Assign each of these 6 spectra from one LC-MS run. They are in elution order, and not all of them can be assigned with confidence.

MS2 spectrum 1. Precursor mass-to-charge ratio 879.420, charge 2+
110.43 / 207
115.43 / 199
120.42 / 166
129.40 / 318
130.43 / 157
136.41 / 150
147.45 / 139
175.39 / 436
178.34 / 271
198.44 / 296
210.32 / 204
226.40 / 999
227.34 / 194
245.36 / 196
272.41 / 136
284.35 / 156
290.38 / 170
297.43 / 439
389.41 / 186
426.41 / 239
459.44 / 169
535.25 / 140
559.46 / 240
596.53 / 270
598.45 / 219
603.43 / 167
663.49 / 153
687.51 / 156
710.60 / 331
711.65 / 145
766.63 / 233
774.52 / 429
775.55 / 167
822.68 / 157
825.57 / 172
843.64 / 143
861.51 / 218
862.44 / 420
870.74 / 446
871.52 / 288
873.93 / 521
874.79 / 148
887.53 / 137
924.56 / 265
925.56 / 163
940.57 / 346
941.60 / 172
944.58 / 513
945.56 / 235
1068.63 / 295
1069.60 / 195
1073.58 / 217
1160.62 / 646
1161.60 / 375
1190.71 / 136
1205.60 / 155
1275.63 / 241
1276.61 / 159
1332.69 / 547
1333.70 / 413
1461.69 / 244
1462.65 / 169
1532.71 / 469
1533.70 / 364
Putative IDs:
#1 PQAEGDSEGLSQGLVDR (confidence 99%)
Interpreted peaks:
  175.39 y1
  226.40 b2
  290.38 y2
  297.43 b3
  389.41 y3
  426.41 b4
  559.46 y5
  598.45 b6
  687.51 y6
  774.52 y7
  775.55 y7 isotope
  870.74 prec-H2O^2
  887.53 y8
  944.58 y9
  945.56 y9 isotope
  1073.58 y10
  1160.62 y11
  1161.60 y11 isotope
  1275.63 y12
  1276.61 y12 isotope
  1332.69 y13
  1333.70 y13 isotope
  1461.69 y14
  1462.65 y14 isotope
  1532.71 y15
  1533.70 y15 isotope

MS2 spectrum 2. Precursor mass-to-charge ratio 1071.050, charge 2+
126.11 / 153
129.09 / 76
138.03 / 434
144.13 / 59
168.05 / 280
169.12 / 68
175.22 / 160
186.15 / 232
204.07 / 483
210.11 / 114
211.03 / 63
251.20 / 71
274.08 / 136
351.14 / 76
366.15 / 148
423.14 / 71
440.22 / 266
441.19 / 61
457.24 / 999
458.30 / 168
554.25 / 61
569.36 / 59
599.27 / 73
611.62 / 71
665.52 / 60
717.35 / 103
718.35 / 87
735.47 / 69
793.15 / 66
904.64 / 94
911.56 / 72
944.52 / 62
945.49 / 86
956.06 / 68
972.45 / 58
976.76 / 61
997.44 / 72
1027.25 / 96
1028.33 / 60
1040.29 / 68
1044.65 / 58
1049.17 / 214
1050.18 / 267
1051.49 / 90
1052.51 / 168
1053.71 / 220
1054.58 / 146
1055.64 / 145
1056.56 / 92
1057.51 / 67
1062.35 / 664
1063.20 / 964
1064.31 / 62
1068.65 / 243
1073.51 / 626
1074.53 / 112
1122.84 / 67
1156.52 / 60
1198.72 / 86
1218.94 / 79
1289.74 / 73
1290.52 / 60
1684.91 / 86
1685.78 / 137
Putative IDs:
#1 RGHLFLQTDQPIYN[+0.9840]PGQR (confidence 30%)
#2 RGHLFLQTDQ[+0.9840]PIYNPGQR (confidence 25%)
#3 RGHLFLQTDQPIYNPGQ[+0.9840]R (confidence 25%)
#4 something else (confidence 20%)
The peaks do not settle the modification site.
Interpreted peaks for the leading candidate:
  129.09 a1
  175.22 y1
  186.15 a2
  351.14 b3
  440.22 y4-NH3
  441.19 y4-NH3 isotope
  457.24 y4
  458.30 y4 isotope
  554.25 y5-H2O
  611.62 b5
  717.35 y6-H2O
  735.47 y6
  945.49 y8
  1051.49 b9-NH3
  1062.35 prec-H2O^2
  1068.65 b9
  1073.51 y9
  1074.53 y9 isotope
  1289.74 y11
  1684.91 b14

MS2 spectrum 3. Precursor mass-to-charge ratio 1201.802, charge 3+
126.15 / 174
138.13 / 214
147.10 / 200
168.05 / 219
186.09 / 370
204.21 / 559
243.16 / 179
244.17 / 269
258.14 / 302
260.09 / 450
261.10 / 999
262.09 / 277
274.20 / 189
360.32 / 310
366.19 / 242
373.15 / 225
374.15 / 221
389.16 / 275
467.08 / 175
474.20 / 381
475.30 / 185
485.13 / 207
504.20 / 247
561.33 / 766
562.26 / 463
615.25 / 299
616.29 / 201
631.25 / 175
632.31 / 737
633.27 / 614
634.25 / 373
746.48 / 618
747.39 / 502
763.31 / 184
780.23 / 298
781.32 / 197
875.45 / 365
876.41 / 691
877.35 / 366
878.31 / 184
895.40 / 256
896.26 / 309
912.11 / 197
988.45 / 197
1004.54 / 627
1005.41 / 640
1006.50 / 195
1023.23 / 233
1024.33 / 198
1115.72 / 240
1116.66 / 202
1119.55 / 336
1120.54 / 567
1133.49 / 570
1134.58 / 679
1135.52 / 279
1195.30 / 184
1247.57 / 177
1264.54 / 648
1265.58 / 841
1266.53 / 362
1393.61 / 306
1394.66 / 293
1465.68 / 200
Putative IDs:
#1 MQEDEFDQGNQEQEDNSNAEMEEEN[+0.9840]ASNVNK (confidence 25%)
#2 MQEDEFDQ[+0.9840]GNQEQEDNSNAEMEEENASNVNK (confidence 20%)
#3 MQEDEFDQGN[+0.9840]QEQEDNSNAEMEEENASNVNK (confidence 15%)
#4 MQEDEFDQGNQEQ[+0.9840]EDNSNAEMEEENASNVNK (confidence 5%)
#5 something else (confidence 35%)
The peaks do not settle the modification site.
Interpreted peaks for the leading candidate:
  147.10 y1
  243.16 y2-H2O or b2-NH3
  244.17 y2-NH3
  260.09 b2
  261.10 y2
  360.32 y3
  389.16 b3
  474.20 y4
  504.20 b4
  561.33 y5
  615.25 b5-H2O
  632.31 y6
  747.39 y7
  763.31 b6-NH3
  780.23 b6
  876.41 y8
  877.35 y8 isotope
  895.40 b7
  988.45 y9-NH3
  1005.41 y9
  1006.50 y9 isotope
  1134.58 y10
  1135.52 y10 isotope
  1247.57 y11-H2O
  1265.58 y11
  1266.53 y11 isotope
  1465.68 y13

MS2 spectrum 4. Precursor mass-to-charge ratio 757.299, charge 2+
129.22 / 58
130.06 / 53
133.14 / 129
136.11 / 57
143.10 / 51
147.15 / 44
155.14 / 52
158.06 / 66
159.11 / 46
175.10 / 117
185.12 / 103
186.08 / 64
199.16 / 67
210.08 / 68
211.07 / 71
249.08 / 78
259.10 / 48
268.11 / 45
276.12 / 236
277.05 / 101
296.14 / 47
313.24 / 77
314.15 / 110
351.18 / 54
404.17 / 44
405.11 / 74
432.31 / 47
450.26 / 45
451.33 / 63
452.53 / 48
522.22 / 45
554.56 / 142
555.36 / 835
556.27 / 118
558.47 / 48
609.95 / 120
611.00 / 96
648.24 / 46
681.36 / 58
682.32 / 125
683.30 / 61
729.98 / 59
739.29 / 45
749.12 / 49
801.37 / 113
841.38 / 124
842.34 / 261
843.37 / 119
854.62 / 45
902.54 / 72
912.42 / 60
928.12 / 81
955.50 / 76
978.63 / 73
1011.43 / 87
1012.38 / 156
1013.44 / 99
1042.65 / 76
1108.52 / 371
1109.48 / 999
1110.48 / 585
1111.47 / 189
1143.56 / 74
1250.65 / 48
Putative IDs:
#1 DC[+57.0215]Q[+0.9840]PGLC[+57.0215]C[+57.0215]AFQ[+0.9840]R (confidence 90%)
#2 DC[+57.0215]QPGLC[+57.0215]C[+57.0215]AFQ[+0.9840]R at M+1 (confidence 10%)
The 1 Da shift has two readings: isotope or deamidation.
Interpreted peaks for the leading candidate:
  158.06 y1-NH3
  175.10 y1
  276.12 b2
  405.11 b3
  451.33 y3
  522.22 y4
  555.36 y9^2
  682.32 y5
  683.30 y5 isotope
  842.34 y6
  843.37 y6 isotope
  955.50 y7
  1012.38 y8
  1013.44 y8 isotope
  1109.48 y9
  1110.48 y9 isotope

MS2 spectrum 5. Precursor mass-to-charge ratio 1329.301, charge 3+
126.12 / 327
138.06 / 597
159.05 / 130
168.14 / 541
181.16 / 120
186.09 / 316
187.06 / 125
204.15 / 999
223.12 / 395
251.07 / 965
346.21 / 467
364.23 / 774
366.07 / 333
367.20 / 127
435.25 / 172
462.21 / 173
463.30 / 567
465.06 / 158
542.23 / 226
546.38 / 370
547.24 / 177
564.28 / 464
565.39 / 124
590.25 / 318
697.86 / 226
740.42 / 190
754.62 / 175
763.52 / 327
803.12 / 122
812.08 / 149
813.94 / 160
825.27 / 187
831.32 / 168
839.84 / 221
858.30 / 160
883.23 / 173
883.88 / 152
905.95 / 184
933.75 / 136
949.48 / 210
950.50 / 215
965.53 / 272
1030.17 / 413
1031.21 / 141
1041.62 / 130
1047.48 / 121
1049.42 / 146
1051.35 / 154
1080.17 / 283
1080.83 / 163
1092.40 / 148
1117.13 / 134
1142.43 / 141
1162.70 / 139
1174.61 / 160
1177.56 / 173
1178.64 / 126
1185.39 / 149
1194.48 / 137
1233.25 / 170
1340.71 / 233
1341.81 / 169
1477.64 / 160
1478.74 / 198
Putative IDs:
#1 HLIVTPSGC[+57.0215]GEQN[+0.9840]MIGMTPTVIAVHYLDETEQWEK at M+1 (confidence 90%)
Interpreted peaks:
  126.12 b2^2
  159.05 immonium W
  223.12 a2
  251.07 b2
  346.21 b3-H2O
  364.23 b3
  462.21 y3
  463.30 b4
  546.38 b5-H2O
  547.24 b5-H2O isotope
  564.28 b5
  565.39 b5 isotope
  590.25 y4
  697.86 b13^2
  763.52 b14^2
  949.48 y7
  965.53 b9
  1047.48 y8-NH3
  1080.17 y18^2
  1177.56 y9
  1178.64 y9 isotope
  1340.71 y10
  1341.81 y10 isotope
  1477.64 y11

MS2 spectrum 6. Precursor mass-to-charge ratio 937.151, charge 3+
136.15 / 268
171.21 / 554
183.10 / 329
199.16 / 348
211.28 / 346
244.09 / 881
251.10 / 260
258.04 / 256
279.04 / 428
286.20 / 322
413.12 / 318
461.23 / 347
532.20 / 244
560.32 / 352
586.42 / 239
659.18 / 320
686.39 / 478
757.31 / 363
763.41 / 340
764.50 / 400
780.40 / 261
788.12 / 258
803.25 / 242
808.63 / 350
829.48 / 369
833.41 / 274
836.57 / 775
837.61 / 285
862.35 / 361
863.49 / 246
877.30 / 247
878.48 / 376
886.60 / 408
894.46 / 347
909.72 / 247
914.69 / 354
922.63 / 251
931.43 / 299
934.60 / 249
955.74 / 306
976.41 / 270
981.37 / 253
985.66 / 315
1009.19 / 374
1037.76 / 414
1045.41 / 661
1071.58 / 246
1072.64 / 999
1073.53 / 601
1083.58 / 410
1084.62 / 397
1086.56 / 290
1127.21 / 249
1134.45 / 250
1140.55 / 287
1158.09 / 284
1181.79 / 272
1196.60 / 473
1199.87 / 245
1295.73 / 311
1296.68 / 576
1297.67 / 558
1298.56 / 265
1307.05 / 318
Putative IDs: no peptide assigned

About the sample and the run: In terms of species, the sample is from Homo sapiens. The sample: material: cerebrospinal fluid. The proteins underwent trypsin digestion. MS instrument: Orbitrap Fusion Lumos | fragmentation: HCD. Expect fragment mass errors of up to 0.5 m/z.